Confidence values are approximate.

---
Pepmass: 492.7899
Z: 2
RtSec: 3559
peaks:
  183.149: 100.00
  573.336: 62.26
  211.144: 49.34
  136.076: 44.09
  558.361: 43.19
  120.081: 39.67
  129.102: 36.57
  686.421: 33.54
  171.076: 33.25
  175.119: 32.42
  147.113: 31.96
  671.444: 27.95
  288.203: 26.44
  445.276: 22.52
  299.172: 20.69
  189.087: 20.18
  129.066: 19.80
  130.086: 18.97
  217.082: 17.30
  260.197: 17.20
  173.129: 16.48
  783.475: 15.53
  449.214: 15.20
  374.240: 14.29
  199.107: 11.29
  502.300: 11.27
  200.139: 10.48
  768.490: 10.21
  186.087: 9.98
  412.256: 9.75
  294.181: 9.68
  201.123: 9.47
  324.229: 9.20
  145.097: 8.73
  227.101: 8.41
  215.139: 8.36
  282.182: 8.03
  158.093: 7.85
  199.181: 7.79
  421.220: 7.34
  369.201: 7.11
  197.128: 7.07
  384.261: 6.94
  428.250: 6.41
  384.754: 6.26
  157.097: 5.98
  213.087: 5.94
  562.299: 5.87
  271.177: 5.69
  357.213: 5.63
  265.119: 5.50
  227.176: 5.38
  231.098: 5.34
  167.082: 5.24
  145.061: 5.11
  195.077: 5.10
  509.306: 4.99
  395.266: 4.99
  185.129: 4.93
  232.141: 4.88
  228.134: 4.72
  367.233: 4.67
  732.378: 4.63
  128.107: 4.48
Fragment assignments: y(1) +K = 147.113; y(2) +L = 260.197; y(3) +N = 374.240; y(4) +A = 445.276; y(5) +L = 558.361; y(6) +L = 671.444; y(7)++ +P = 384.754; b(2) +TD = 217.082; y(1)-H2O = 129.102; y(1)-NH3 = 130.086; y(3)-NH3 = 357.213; y(4)-NH3 = 428.250; a(2) = 189.087; internal LAN = 299.172; internal PLL = 324.229; internal PLLA = 395.266; internal LLAN = 412.256; internal PLLAN = 509.306
Call: TDPLLANLK, 99%
Modified residues: none
Mass error: +0.1 ppm
Source protein: Treponemal membrane protein, putative (TDE_2432, Q73JI6)
Protein positions: 62-70
Taxon: Treponema denticola
Stretches of unproven order: T1-D2

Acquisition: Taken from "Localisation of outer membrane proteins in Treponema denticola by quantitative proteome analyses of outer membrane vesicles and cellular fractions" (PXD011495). organism=Treponema denticola ATCC 35405. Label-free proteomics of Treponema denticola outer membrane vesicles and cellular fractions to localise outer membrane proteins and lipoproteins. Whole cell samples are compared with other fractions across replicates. Sample details: strain: ATCC 35405. Protease for the digest: trypsin. The mass spectrometer used for acquisition was Q Exactive.